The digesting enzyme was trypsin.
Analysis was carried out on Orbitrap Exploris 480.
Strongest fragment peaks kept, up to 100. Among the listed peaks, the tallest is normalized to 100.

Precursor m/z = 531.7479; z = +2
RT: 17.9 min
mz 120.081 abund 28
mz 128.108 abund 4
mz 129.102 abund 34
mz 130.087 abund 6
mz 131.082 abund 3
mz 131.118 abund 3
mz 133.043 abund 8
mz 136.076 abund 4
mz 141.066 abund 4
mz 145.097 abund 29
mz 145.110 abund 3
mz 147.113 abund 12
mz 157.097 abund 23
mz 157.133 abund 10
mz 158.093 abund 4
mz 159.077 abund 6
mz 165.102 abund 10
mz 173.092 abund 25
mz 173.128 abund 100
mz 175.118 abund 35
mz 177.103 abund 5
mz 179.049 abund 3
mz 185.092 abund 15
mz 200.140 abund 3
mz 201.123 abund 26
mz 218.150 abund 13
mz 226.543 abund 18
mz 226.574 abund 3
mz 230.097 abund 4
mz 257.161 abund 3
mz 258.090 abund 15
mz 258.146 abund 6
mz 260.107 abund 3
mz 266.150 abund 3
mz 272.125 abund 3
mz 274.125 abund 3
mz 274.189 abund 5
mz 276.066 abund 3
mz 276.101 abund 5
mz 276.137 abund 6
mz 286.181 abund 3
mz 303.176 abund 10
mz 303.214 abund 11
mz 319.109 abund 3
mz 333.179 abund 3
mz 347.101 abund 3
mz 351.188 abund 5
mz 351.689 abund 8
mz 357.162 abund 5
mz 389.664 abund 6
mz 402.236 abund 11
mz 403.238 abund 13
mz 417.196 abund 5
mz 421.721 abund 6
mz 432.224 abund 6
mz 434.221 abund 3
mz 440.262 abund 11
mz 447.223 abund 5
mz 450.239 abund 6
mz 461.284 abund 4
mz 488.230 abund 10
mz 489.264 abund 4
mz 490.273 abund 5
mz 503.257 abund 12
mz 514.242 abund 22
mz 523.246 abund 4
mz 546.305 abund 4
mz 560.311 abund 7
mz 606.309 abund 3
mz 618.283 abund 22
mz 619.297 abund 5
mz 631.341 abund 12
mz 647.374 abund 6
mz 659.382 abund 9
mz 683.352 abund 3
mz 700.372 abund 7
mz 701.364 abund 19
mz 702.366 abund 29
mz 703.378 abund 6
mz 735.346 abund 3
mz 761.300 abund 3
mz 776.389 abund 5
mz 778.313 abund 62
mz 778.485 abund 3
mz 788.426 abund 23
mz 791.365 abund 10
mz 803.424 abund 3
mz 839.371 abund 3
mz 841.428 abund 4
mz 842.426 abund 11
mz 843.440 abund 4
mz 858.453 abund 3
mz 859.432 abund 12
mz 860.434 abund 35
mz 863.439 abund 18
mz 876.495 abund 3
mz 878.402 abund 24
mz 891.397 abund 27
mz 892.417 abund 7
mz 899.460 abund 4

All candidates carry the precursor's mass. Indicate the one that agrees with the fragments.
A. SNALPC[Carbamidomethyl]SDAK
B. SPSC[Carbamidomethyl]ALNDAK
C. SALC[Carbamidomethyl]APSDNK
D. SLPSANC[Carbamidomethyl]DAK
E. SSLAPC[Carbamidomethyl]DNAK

Answer: B, SPSC[Carbamidomethyl]ALNDAK.

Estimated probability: 99%
Fragment matches: 147.113 y1, 218.150 y2, 333.179 y3, 447.223 y4, 560.311 y5, 631.341 y6, 791.365 y7, 878.402 y8, 488.230 y9++, 185.092 b2, 272.125 b3, 129.102 y1-H2O, 130.087 y1-NH3, 200.140 y2-H2O, 201.123 y2-NH3, 157.097 a2, 133.043 Imm-C(cam)